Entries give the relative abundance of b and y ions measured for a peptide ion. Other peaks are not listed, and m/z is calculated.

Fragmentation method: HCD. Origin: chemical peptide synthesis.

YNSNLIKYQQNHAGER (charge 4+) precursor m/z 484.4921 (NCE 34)
175.119 32 y(1)
181.095 12 y(3)²⁺
278.114 18 b(2)
285.143 17 y(5)²⁺
304.162 3 y(2)
342.165 9 y(6)²⁺
361.183 42 y(3)
365.146 2 b(3)
406.194 8 y(7)²⁺
410.871 11 y(10)³⁺
432.220 69 y(4)
448.565 7 y(11)³⁺
470.223 12 y(8)²⁺
486.260 9 y(12)³⁺
524.274 10 y(13)³⁺
551.755 73 y(9)²⁺
553.285 24 y(14)³⁺
569.279 36 y(5)
591.299 14 y(15)³⁺
592.273 6 b(5)
615.802 100 y(10)²⁺
672.344 43 y(11)²⁺
683.322 30 y(6)
728.886 17 y(12)²⁺
785.908 5 y(13)²⁺
811.381 29 y(7)
829.424 5 y(14)²⁺
939.439 27 y(8)
1102.502 29 y(9)
1230.597 9 y(10)

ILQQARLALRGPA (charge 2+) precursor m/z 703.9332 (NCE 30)
187.108 31 y(2)
227.175 18 b(2)
244.129 26 y(3)
400.230 12 y(4)
513.314 6 y(5)
582.372 100 b(10)²⁺
584.352 18 y(6)
610.883 29 b(11)²⁺
697.436 19 y(7)
894.552 11 b(8)
1007.636 9 b(9)

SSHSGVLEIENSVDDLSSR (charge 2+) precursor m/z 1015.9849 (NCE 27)
175.119 16 y(1)
312.130 52 b(3)
349.183 24 y(3)
399.162 40 b(4)
456.184 24 b(5)
462.267 44 y(4)
555.252 86 b(6)
577.294 34 y(5)
668.336 48 b(7)
692.321 16 y(6)
791.389 18 y(7)
797.379 62 b(8)
860.423 6 y(16)²⁺
878.421 16 y(8)
910.463 46 b(9)
928.953 100 y(17)²⁺
972.469 10 y(18)²⁺
992.464 42 y(9)
1039.505 22 b(10)
1121.507 66 y(10)
1153.548 12 b(11)
1234.591 56 y(11)
1240.580 8 b(12)
1339.649 8 b(13)
1363.634 64 y(12)
1454.676 16 b(14)
1476.718 82 y(13)
1569.703 12 b(15)
1575.786 12 y(14)
1632.807 32 y(15)
1719.840 30 y(16)

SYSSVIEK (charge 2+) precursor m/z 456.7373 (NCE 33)
147.113 16 y(1)
251.103 19 b(2)
276.155 33 y(2)
338.135 3 b(3)
389.239 31 y(3)
488.308 8 y(4)
575.340 16 y(5)
662.372 100 y(6)
825.435 4 y(7)

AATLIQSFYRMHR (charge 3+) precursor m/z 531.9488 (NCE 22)
143.081 16 b(2)
175.119 2 y(1)
244.129 12 b(3)
357.213 7 b(4)
455.229 2 y(6)²⁺
470.297 4 b(5)
498.745 9 y(7)²⁺
562.775 42 y(8)²⁺
619.317 100 y(9)²⁺
675.859 42 y(10)²⁺
726.382 88 y(11)²⁺
761.901 6 y(12)²⁺

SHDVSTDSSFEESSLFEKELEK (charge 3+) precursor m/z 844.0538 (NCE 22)
147.113 7 y(1)
225.098 70 b(2)
276.155 4 y(2)
340.125 30 b(3)
439.194 24 b(4)
461.748 3 y(7)²⁺
518.282 4 y(4)
526.226 6 b(5)
561.806 3 y(9)²⁺
605.322 4 y(10)²⁺
646.377 6 y(5)
742.300 4 b(7)
775.420 4 y(6)
851.415 3 y(14)²⁺
894.931 11 y(15)²⁺
916.364 3 b(9)
922.488 11 y(7)
952.444 10 y(16)²⁺
1002.968 13 y(17)²⁺
1035.572 3 y(8)
1046.484 53 y(18)²⁺
1063.433 3 b(10)
1096.018 33 y(19)²⁺
1122.604 6 y(9)
1128.003 6 b(20)²⁺
1153.531 100 y(20)²⁺
1192.524 13 b(21)²⁺
1209.636 6 y(10)
1338.679 7 y(11)